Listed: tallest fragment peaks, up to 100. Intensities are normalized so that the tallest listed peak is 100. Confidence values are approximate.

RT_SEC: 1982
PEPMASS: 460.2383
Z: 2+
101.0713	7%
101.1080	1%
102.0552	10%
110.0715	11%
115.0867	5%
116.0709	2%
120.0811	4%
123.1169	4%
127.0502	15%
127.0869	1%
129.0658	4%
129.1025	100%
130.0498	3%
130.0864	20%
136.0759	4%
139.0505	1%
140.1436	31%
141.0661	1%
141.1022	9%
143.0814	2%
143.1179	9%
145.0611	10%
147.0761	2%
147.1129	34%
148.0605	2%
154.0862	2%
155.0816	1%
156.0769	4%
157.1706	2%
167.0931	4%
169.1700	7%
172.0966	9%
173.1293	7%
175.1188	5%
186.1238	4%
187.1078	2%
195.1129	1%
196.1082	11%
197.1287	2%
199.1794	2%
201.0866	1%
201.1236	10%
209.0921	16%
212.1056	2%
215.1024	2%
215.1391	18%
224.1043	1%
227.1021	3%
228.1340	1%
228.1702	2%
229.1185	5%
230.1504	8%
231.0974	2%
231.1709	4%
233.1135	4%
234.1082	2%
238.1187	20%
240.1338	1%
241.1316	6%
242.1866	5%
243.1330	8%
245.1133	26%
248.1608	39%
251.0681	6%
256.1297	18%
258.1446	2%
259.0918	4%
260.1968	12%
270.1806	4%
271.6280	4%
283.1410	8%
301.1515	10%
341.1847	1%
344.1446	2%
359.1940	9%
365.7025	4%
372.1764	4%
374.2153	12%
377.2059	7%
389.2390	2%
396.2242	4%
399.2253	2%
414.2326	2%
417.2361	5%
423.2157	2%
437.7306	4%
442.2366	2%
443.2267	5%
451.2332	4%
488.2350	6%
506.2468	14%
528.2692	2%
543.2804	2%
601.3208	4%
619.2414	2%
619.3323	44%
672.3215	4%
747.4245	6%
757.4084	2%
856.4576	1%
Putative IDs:
1. (cam)-DKLEETK (high, 85%)
Formula: C38H66N10O16; Error: -4.1 ppm; Intensity explained: 51%; Species: Homo sapiens; Measured neutral mass: 918.462 Da
Marked peaks:
mz,ion
129.10,y(1)-H2O
619.33,y(5)
248.16,y(2)
147.11,y(1)
245.11,y(4)-NH3++
130.09,y(1)-NH3
506.25,y(4)
374.22,y(6)++
102.06,immonium E
145.06,a(1)
301.15,b(2)
359.19,y(3)-H2O
283.14,b(2)-H2O
230.15,y(2)-H2O
377.21,y(3)
488.24,y(4)-H2O
747.42,y(6)
601.32,y(5)-H2O
372.18,int. LEE
365.70,y(6)-NH3++
672.32,b(5)
451.23,p-H2O++
396.22,b(3)-H2O
414.23,b(3)
543.28,b(4)
101.11,immonium K

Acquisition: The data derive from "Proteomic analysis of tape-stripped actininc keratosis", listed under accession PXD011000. Sample source (organism): Homo sapiens. The study evaluates tape stripping of the stratum corneum as a non-invasive way to profile the skin proteome in actinic keratosis. Tape strips from lesional and normal skin of five patients were analysed by label-free LC-MS/MS, each in two technical replicate injections. Sample details: material: skin stratum corneum (tape strip); clinical group: normal skin. Proteins were digested with trypsin. Instrument: Q Exactive, HCD.